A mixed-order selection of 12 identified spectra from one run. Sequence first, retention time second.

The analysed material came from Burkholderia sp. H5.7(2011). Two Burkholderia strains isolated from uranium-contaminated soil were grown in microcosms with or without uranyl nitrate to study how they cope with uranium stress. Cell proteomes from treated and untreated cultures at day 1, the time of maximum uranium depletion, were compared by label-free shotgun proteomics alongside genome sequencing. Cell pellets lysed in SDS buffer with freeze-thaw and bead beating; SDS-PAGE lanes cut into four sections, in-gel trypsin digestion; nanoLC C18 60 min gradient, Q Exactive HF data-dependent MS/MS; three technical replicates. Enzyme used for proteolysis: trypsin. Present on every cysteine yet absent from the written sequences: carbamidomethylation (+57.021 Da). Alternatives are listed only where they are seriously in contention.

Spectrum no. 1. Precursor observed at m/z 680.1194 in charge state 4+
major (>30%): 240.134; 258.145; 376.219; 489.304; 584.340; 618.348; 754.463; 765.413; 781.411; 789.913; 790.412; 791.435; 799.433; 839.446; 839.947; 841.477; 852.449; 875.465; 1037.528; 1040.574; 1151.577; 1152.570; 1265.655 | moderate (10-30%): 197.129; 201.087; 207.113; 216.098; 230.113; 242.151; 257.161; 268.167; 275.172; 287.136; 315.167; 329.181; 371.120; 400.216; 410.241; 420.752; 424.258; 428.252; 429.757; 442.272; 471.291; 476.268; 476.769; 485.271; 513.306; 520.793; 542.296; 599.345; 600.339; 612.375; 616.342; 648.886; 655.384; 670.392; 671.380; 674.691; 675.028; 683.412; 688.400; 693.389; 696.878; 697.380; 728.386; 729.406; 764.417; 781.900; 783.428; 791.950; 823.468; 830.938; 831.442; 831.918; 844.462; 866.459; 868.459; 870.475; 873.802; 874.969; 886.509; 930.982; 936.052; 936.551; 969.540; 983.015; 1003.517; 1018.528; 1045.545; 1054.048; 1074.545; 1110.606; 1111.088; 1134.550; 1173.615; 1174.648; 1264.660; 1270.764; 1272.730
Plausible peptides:
1. VAAEKLAASQAVGEKLNGQSFEITQK (99%)
Identified fragments: 230.11 (int(AAS)), 242.15 (b3), 257.16 (y2-H2O), 258.15 (y2-NH3), 275.17 (y2), 287.14 (int(ASQ)), 315.17 (int(GEK)), 329.18 (int(AEK)), 376.22 (y3), 428.25 (int(GEKL)), 471.29 (y4-H2O), 476.27 (b10-H2O++), 476.77 (b10-H2O++ isotope), 485.27 (b10++), 489.30 (y4), 520.79 (b11++), 600.34 (y5-H2O), 612.38 (b6), 618.35 (y5), 683.41 (b7), 696.88 (y12++), 765.41 (y6), 781.41 (b23+++), 789.91 (y14++), 823.47 (b9-H2O), 830.94 (y15-NH3++), 831.44 (y15-NH3++ isotope), 839.45 (y15++), 839.95 (y15++ isotope), 841.48 (b9), 852.45 (y7), 866.46 (y16-NH3++), 874.97 (y16++), 969.54 (b10), 1037.53 (y9), 1040.57 (b11), 1134.55 (y10-NH3), 1151.58 (y10), 1264.66 (y11), 1265.66 (y24-NH3++)
Recorded at 36.6 min

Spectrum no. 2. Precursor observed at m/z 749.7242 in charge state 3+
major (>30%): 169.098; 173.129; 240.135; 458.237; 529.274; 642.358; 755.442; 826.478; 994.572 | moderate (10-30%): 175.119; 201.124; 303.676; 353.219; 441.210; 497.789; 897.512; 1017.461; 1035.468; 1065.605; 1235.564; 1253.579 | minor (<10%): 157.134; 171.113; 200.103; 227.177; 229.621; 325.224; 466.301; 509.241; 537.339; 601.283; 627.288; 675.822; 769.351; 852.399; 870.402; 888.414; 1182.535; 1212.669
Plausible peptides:
1. TVGDLDWTFFAPAALIAPGER (99%)
Identified fragments: 169.10 (int(AP)), 173.13 (a2), 175.12 (y1), 201.12 (b2), 227.18 (int(LI)), 229.62 (y4++), 240.14 (b3-H2O), 353.22 (int(PAAL)), 441.21 (y4-NH3), 458.24 (y4), 466.30 (int(PAALI)), 497.79 (y10++), 529.27 (y5), 537.34 (int(PAALIA)), 601.28 (b6), 642.36 (y6), 755.44 (y7), 769.35 (b7-H2O), 826.48 (y8), 870.40 (b8-H2O), 888.41 (b8), 897.51 (y9), 994.57 (y10), 1017.46 (b9-H2O), 1035.47 (b9), 1065.61 (y11), 1182.54 (b10), 1212.67 (y12), 1235.56 (b11-H2O), 1253.58 (b11)
Recorded at 57.9 min

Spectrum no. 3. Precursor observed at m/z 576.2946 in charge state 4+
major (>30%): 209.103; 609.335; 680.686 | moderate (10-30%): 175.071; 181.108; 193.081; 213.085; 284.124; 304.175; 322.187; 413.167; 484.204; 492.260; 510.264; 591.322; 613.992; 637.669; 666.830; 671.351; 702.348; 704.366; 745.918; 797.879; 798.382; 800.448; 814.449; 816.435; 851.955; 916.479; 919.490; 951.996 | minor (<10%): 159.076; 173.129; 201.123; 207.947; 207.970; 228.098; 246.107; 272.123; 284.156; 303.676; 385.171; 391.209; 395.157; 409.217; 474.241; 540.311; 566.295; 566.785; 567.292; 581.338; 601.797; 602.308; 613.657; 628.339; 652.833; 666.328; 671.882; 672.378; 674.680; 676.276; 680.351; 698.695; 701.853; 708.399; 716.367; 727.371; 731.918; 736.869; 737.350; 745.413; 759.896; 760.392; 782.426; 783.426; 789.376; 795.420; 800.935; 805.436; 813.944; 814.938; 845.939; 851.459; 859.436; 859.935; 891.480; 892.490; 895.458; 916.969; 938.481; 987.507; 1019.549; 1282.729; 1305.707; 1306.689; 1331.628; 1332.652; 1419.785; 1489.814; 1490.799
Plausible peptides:
1. HAISTVVPARPVNFHPDAEASS (99%)
Identified fragments: 175.07 (y2-H2O), 181.11 (a2), 193.08 (y2), 209.10 (b2), 246.11 (y3-H2O), 272.12 (int(AEA)), 284.12 (int(PDA)), 304.18 (b3-H2O), 322.19 (b3), 391.21 (b4-H2O), 409.22 (b4), 413.17 (int(PDAE)), 484.20 (int(PDAEA)), 492.26 (b5-H2O), 510.26 (b5), 581.34 (a6), 591.32 (b6-H2O), 609.34 (b6), 613.66 (b17+++), 671.88 (b13++), 676.28 (y7), 680.35 (b19+++), 698.70 (y20+++), 708.40 (b7), 745.41 (b14++), 797.88 (y15++), 805.44 (b15-NH3++), 813.94 (b15++), 1489.81 (b14)
Recorded at 37.3 min

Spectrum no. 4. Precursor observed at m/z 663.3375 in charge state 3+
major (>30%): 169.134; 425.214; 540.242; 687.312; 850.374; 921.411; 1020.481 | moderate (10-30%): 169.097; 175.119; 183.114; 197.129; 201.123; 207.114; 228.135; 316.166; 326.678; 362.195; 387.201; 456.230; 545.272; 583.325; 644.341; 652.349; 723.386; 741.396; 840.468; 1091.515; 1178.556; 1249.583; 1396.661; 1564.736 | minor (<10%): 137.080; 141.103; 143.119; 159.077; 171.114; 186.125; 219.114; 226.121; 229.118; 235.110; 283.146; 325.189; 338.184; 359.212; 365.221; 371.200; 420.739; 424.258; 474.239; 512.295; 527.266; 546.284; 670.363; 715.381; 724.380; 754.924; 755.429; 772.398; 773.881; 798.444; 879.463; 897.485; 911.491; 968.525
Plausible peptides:
1. AGVPVPAFASAVAYFDSYR (99%)
Identified fragments: 141.10 (int(PA-CO)), 143.12 (int(AV-CO)), 159.08 (int(AS)), 169.10 (int(PA)), 169.13 (int(VP-CO)), 171.11 (int(AV)), 175.12 (y1), 197.13 (int(VP)), 207.11 (int(AY-CO)), 219.11 (int(AF)), 228.14 (b3), 235.11 (int(AY)), 316.17 (int(PAF)), 325.19 (b4), 338.18 (y2), 365.22 (int(PVPA)), 387.20 (int(PAFA)), 424.26 (b5), 425.21 (y3), 474.24 (int(PAFAS)), 540.24 (y4), 545.27 (int(PAFASA)), 583.33 (int(PVPAFA)), 687.31 (y5), 773.88 (y14-H2O++), 850.37 (y6), 879.46 (b10-H2O), 897.49 (b10), 921.41 (y7), 968.53 (b11), 1020.48 (y8), 1091.52 (y9), 1178.56 (y10), 1249.58 (y11), 1396.66 (y12), 1564.74 (y14)
Recorded at 55.1 min

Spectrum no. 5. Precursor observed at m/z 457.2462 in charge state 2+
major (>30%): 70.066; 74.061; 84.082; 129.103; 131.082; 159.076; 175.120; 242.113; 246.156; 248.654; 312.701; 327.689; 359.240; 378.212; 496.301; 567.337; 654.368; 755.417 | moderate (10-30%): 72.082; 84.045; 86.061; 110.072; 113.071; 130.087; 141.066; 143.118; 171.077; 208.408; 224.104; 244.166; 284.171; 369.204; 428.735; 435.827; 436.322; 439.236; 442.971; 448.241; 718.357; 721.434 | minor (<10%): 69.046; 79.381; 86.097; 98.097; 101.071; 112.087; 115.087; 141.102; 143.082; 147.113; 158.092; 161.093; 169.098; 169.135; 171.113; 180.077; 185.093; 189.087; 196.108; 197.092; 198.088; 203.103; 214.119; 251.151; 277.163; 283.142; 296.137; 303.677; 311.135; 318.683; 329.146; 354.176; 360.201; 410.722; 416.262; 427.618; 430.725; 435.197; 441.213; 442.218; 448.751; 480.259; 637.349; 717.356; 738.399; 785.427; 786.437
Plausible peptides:
1. GTTSAHLAR (99%)
Identified fragments: 74.06 (imm. T), 86.10 (imm. L/I), 110.07 (imm. H), 112.09 (imm. R-NH3), 131.08 (a2), 141.07 (b2-H2O), 158.09 (y1-NH3), 159.08 (b2), 161.09 (int(TS-CO)), 171.08 (int(TS-H2O)), 175.12 (y1), 185.09 (int(TT-H2O)), 189.09 (int(TS)), 203.10 (int(TT)), 242.11 (b3-H2O), 246.16 (y2), 248.65 (y4++), 251.15 (int(HL)), 284.17 (y5++), 296.14 (int(SAH)), 318.68 (y6-H2O++), 327.69 (y6++), 329.15 (b4-H2O), 359.24 (y3), 369.20 (y7-H2O++), 378.21 (y7++), 428.74 (y8++), 448.24 (precursor-H2O++), 496.30 (y4), 567.34 (y5), 637.35 (y6-NH3), 654.37 (y6), 755.42 (y7)
Recorded at 16.2 min

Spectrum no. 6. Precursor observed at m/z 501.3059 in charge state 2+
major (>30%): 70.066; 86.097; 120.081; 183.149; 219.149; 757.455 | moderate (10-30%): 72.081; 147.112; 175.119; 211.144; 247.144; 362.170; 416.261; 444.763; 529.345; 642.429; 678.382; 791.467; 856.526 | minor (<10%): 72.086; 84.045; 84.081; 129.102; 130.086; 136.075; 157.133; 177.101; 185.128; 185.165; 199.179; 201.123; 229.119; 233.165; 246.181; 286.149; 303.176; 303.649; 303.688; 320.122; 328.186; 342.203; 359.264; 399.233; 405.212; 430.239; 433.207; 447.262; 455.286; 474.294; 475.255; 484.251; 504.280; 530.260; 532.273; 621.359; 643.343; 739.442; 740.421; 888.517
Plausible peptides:
1. LPIGFDLVK (99%)
Identified fragments: 70.07 (imm. P), 72.08 (imm. V), 84.08 (imm. K-NH3), 86.10 (imm. L/I), 120.08 (imm. F), 129.10 (y1-H2O), 130.09 (y1-NH3), 147.11 (y1), 183.15 (a2), 201.12 (int(DL-CO)), 211.14 (b2), 229.12 (int(DL)), 246.18 (y2), 320.12 (int(GFD)), 328.19 (int(DLV)), 359.26 (y3), 433.21 (int(IGFD)), 444.76 (y8++), 474.29 (y4), 530.26 (int(PIGFD)), 621.36 (y5), 643.34 (b6), 678.38 (y6), 791.47 (y7), 888.52 (y8)
Probable second peptide in the scan: FVDLLLQR/2 at m/z 502.30, with 175.12 (y1), 247.14 (b2), 303.18 (y2), 362.17 (b3), 416.26 (y3), 475.26 (b4), 529.35 (y4), 642.43 (y5), 757.46 (y6), 856.53 (y7)
Recorded at 45.6 min

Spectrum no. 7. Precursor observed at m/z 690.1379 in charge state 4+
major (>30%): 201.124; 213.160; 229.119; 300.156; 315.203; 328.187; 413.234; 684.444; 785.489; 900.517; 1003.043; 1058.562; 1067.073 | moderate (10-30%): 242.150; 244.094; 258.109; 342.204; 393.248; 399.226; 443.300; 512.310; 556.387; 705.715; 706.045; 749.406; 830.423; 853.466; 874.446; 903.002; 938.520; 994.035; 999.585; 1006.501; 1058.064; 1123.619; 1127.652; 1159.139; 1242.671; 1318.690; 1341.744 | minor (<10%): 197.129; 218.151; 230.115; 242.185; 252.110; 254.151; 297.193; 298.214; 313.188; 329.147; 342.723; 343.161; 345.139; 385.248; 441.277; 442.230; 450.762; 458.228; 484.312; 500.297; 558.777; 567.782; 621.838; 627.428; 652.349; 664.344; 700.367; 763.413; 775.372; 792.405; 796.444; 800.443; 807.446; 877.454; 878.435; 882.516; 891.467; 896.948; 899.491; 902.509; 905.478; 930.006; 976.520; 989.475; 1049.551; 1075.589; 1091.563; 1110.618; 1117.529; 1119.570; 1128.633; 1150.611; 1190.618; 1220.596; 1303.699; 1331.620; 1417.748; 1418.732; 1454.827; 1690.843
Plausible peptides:
1. VLDLAIQEAVNHLVDQVDAGTLKPAK (99%)
Identified fragments: 201.12 (y2-NH3), 213.16 (b2), 218.15 (y2), 229.12 (int(LD)), 230.12 (int(AGT)), 242.15 (int(IQ)), 242.19 (int(LK)), 244.09 (int(DQ)), 252.11 (int(NH)), 258.11 (int(QE)), 297.19 (y3-H2O), 298.21 (int(LAI)), 300.16 (int(DLA)), 313.19 (int(AIQ)), 315.20 (y3), 328.19 (b3), 329.15 (int(QEA)), 342.20 (int(LDL)), 343.16 (int(VDQ)), 345.14 (int(DAGT)), 393.25 (y8++), 441.28 (b4), 442.23 (int(AIQE)), 443.30 (y4), 450.76 (y9++), 484.31 (a5), 500.30 (y10++), 512.31 (b5), 556.39 (y5), 621.84 (y12++), 652.35 (b12++), 749.41 (y21+++), 785.49 (y8), 796.44 (y15++), 853.47 (y16++), 882.52 (y9-H2O), 900.52 (y9), 903.00 (y17++), 930.01 (y18-NH3++), 938.52 (y18++), 994.04 (y19-H2O++), 999.59 (y10), 1003.04 (y19++), 1058.06 (y20-H2O++), 1058.56 (y20-NH3++), 1067.07 (y20++), 1110.62 (y11-NH3), 1123.62 (y21++), 1127.65 (y11), 1150.61 (y22-NH3++), 1159.14 (y22++), 1242.67 (y12), 1303.70 (b12), 1341.74 (y13), 1454.83 (y14)
Recorded at 54.0 min

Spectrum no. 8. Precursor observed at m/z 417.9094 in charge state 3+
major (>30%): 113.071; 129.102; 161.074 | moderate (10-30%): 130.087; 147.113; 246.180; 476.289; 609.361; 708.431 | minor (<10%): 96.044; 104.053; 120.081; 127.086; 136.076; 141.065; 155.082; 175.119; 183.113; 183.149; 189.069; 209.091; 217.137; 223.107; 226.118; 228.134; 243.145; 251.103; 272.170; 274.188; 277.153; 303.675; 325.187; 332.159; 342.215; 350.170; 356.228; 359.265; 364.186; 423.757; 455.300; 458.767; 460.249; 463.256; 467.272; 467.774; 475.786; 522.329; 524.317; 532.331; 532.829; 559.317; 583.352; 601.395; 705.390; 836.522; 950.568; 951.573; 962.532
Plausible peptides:
1. GMINKVSYLVK (99%)
Identified fragments: 104.05 (imm. M), 129.10 (y1-H2O), 130.09 (y1-NH3), 136.08 (imm. Y), 147.11 (y1), 161.07 (a2), 189.07 (b2), 246.18 (y2), 332.16 (int(VSY-H2O)), 342.22 (int(NKV)), 350.17 (int(VSY)), 356.23 (int(INK)), 359.27 (y3), 364.19 (int(SYL)), 455.30 (int(INKV)), 463.26 (int(VSYL)), 467.27 (y8-NH3++), 467.77 (y8-NH3++ isotope), 475.79 (y8++), 522.33 (y4), 532.33 (y9++), 609.36 (y5), 708.43 (y6), 836.52 (y7), 950.57 (y8)
Recorded at 37.6 min

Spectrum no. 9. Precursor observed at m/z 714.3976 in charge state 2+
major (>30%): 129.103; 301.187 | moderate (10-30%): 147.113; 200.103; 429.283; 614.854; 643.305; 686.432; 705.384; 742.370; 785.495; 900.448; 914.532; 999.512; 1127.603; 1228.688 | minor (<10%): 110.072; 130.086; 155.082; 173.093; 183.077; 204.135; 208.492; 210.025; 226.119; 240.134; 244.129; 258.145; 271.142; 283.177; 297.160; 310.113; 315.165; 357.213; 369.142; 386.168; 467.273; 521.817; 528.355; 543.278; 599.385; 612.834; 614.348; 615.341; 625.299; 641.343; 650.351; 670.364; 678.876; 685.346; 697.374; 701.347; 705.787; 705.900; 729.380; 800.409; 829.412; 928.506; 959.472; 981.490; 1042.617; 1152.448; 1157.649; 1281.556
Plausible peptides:
1. AQADKEVSAVKPGK (99%)
Identified fragments: 129.10 (y1-H2O), 130.09 (y1-NH3), 147.11 (y1), 155.08 (int(PG)), 183.08 (b2-NH3), 200.10 (b2), 204.14 (y2), 240.13 (int(KE-H2O)), 244.13 (int(DK)), 258.15 (int(KE)), 271.14 (b3), 283.18 (y3-H2O), 301.19 (y3), 315.17 (int(ADK)), 357.21 (int(KEV)), 369.14 (b4-NH3), 386.17 (b4), 429.28 (y4), 521.82 (y10++), 528.36 (y5), 599.39 (y6), 612.83 (b12++), 614.85 (y12++), 625.30 (b6-H2O), 641.34 (b13++), 643.31 (b6), 670.36 (y13-NH3++), 678.88 (y13++), 686.43 (y7), 705.38 (precursor-H2O++), 742.37 (b7), 785.50 (y8), 829.41 (b8), 900.45 (b9), 914.53 (y9), 981.49 (b10-H2O), 999.51 (b10), 1042.62 (y10), 1127.60 (b11), 1157.65 (y11), 1228.69 (y12)
Recorded at 18.7 min

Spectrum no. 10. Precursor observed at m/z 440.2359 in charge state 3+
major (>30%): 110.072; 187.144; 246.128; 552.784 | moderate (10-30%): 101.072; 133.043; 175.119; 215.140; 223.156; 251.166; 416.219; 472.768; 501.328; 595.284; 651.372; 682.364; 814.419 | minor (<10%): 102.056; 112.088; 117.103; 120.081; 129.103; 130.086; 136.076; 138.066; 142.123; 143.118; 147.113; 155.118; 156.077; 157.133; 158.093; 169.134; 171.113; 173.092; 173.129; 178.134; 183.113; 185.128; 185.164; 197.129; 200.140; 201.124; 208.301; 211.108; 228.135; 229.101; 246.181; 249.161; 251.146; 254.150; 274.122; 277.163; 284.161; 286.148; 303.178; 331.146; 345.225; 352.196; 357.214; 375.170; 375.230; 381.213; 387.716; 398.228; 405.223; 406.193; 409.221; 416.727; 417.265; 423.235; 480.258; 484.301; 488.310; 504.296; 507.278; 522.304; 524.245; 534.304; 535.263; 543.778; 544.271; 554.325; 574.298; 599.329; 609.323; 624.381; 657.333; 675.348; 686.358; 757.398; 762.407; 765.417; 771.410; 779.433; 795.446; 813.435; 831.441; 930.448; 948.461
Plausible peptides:
1. TICLGASDGLRR (99%)
Identified fragments: 112.09 (imm. R-NH3), 133.04 (imm. C(cam)), 143.12 (int(LG-CO)), 158.09 (y1-NH3), 171.11 (int(LG)), 175.12 (y1), 187.14 (a2), 197.13 (b2-H2O), 215.14 (b2), 246.13 (int(IC-CO)), 251.17 (y4++), 274.12 (int(IC)), 331.15 (int(CLG)), 352.20 (y6++), 375.17 (b3), 387.72 (y7++), 472.77 (y9++), 484.30 (y4-NH3), 501.33 (y4), 543.78 (y10-H2O++), 544.27 (y10-NH3++), 552.78 (y10++), 599.33 (y5-NH3), 609.32 (y11++), 686.36 (y6-NH3), 757.40 (y7-NH3), 813.44 (y8-H2O), 814.42 (y8-NH3), 831.44 (y8)
Probable second peptide in the scan: HIATVIEHIQR/3 at m/z 439.59, with 303.18 (y2), 423.24 (b4), 522.30 (b5), 682.36 (y5), 795.45 (y6)
Recorded at 28.7 min

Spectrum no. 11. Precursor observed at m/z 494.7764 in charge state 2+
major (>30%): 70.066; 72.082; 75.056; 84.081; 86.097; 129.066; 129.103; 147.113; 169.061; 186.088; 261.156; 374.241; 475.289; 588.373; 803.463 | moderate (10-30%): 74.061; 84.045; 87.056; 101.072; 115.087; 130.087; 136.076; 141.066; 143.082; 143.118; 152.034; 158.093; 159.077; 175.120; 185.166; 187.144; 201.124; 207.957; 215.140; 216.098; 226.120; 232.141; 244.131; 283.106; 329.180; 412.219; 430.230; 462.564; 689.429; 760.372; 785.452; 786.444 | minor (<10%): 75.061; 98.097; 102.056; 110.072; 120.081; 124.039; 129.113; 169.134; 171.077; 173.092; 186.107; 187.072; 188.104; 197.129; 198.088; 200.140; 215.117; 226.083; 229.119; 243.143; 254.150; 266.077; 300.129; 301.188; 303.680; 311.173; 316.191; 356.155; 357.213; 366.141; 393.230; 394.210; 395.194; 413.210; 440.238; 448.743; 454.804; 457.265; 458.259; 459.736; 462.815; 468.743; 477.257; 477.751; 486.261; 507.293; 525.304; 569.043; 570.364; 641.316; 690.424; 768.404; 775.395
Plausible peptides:
1. GQNTLTLNK (99%)
Identified fragments: 74.06 (imm. T), 84.05 (imm. Q-NH3), 84.08 (imm. K-NH3), 86.10 (imm. L/I), 87.06 (imm. N), 101.07 (imm. Q), 129.10 (y1-H2O), 130.09 (y1-NH3), 147.11 (y1), 158.09 (a2), 169.06 (b2-NH3), 186.09 (b2), 187.14 (int(TL-CO)), 188.10 (int(NT-CO)), 197.13 (int(TL-H2O)), 198.09 (int(NT-H2O)), 215.14 (int(TL)), 216.10 (int(NT)), 244.13 (y2-NH3), 261.16 (y2), 283.11 (b3-NH3), 300.13 (b3), 311.17 (int(NTL-H2O)), 329.18 (int(NTL)), 357.21 (y3-NH3), 374.24 (y3), 393.23 (y7-H2O++), 430.23 (int(NTLT)), 457.27 (y8-H2O++), 458.26 (y4-NH3), 475.29 (y4), 486.26 (precursor-NH3++), 570.36 (y5-H2O), 588.37 (y5), 785.45 (y7-H2O), 786.44 (y7-NH3), 803.46 (y7)
Recorded at 23.6 min

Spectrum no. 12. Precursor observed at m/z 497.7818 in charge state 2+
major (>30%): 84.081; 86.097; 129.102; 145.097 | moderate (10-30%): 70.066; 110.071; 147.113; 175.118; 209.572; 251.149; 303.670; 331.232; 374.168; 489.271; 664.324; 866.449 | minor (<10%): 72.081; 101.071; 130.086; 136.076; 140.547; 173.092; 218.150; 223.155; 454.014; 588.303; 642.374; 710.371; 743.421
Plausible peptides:
1. KGVYTDLAK (99%)
Identified fragments: 72.08 (imm. V), 84.08 (imm. K-NH3), 86.10 (imm. L/I), 129.10 (y1-H2O), 130.09 (y1-NH3), 136.08 (imm. Y), 147.11 (y1), 218.15 (y2), 331.23 (y3), 489.27 (precursor-NH3++), 664.32 (b6), 710.37 (y6), 866.45 (y8)
Recorded at 26.7 min